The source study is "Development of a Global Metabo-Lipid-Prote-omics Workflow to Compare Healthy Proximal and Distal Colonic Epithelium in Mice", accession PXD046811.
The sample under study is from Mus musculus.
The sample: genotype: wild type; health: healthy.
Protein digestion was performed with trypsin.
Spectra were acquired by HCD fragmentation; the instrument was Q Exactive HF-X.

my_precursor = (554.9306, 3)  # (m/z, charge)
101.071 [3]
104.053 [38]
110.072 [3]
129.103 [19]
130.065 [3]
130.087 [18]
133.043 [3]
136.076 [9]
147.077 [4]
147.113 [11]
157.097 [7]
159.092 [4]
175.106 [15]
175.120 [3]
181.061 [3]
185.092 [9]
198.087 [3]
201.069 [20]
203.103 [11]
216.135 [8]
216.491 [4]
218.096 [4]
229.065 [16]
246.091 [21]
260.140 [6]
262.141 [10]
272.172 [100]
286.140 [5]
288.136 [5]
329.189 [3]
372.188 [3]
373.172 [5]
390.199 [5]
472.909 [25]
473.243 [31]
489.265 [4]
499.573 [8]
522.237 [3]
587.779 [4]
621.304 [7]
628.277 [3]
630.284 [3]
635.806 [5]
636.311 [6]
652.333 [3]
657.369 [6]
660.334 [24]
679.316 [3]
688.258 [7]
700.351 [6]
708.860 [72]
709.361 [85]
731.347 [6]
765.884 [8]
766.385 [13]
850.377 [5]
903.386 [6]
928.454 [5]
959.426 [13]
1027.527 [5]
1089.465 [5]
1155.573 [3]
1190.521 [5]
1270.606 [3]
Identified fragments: 101.071 imm Q; 104.053 imm M; 129.103 y1-H2O; 130.087 y1-NH3; 136.076 imm Y; 147.113 y1; 218.096 a2; 229.065 b2-NH3; 246.091 b2; 262.141 y2; 372.188 y3-H2O; 373.172 y3-NH3; 390.199 y3; 472.909 y12^3; 473.243 y12^3+i; 489.265 y4; 652.333 y5; 660.334 y11^2; 700.351 y12-NH3^2; 708.860 y12^2; 709.361 y12^2+i; 765.884 y13^2; 766.385 y13^2+i
Best candidate: MNPPRPETSYVQDK with an M+1 precursor
How sure: 50%
Runners-up: MN(deam)PPRPETSYVQDK (40%)
Protein's organism: Mus musculus